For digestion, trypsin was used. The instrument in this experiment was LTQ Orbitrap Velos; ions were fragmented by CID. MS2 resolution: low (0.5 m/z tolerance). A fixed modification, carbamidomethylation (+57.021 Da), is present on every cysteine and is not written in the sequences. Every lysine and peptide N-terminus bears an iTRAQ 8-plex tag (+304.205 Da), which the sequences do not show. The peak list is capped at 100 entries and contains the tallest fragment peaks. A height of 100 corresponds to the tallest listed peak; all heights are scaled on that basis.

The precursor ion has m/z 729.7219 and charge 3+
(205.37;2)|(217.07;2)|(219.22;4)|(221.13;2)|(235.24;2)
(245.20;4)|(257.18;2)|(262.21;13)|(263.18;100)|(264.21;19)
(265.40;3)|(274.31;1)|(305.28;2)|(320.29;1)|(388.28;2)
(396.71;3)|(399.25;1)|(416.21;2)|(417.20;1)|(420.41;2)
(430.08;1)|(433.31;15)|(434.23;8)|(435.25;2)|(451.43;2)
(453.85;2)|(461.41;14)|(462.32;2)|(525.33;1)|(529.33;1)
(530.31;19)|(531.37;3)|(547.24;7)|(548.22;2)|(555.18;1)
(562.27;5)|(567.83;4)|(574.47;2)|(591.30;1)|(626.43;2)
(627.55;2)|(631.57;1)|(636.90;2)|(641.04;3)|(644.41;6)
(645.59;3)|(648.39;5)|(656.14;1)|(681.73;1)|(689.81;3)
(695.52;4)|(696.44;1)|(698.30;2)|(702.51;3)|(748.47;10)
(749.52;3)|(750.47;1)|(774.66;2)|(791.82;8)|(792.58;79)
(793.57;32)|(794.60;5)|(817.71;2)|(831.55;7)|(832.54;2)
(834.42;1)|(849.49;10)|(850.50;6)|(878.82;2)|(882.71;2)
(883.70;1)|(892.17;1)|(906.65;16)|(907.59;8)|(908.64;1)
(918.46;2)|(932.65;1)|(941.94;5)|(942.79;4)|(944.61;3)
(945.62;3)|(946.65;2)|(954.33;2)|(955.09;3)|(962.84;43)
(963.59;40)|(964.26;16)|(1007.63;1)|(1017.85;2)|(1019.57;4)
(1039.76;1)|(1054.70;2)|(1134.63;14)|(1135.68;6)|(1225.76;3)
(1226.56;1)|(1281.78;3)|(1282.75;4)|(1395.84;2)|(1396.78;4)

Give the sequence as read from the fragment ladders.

Precursor at m/z 729.7219 and 3+, hence neutral mass 2186.144 Da.

y series, read from the C-terminus, beginning at water plus a proton (19.018):
y2 263.18: +244.16 = possibly D + E, or F + P, or L/I + M, or M(+15.99) + P (order not shown)
y3 695.52: +432.34 = K(+304.21)
y4 792.58: +97.06 = P
y5 906.65: +114.07 = N
y? 1225.76: +319.11 = possibly R + Y (order not shown)
Subtract the last y ion from the whole peptide (MH+): 961.39 = a gap of unknown composition

Here is the b series, read from the N-terminus and starting from a proton (1.007):
b1 433.31: +432.30 = Q with the terminal +304.21
b2 562.27: +128.96 = E
b? 748.47: +186.20 = possibly W, or A + D, or E + G, or S + V (order not shown)
b? 849.49: +101.02 = T
b? 1019.57: +170.08 = possibly A + V, or G + L/I (order not shown)
b? 1134.63: +115.06 = D
b? 1281.78: +147.15 = F
b? 1395.84: +114.06 = N

b 849.49 plus y 1225.76 differs from the neutral mass plus two protons by 112.91 = L/I
b 1019.57 plus y 1225.76 differs from the neutral mass plus two protons by 57.17 = G

Result: QE[186.20 Da]TLGDFNPK[244.16 Da], incomplete where a mass is shown. Read L as L or I.

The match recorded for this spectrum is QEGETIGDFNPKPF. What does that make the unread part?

Gap 186.20 -> GE (186.064)
Gap 244.16 -> PF (244.121)
The whole peptide comes to 2186.147 Da, against 2186.144 measured.

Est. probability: 0.99
Peaks accounted for: {"263.18": "y2", "792.58": "y4", "962.84": "b12^2+", "793.57": "y4 iso1", "906.65": "y5", "433.31": "b1", "1134.63": "b8", "748.47": "b4", "849.49": "b5", "907.59": "y5 iso1", "831.55": "b5-H2O", "850.50": "b5 iso1", "1135.68": "b8 iso1", "562.27": "b2", "1019.57": "b7", "567.83": "b8^2+", "695.52": "y3", "245.20": "y2-H2O", "944.61": "b6-H2O", "749.52": "b4 iso1", "1281.78": "b9", "1225.76": "y8", "1395.84": "b10", "832.54": "b5-H2O iso1", "696.44": "y3 iso1"}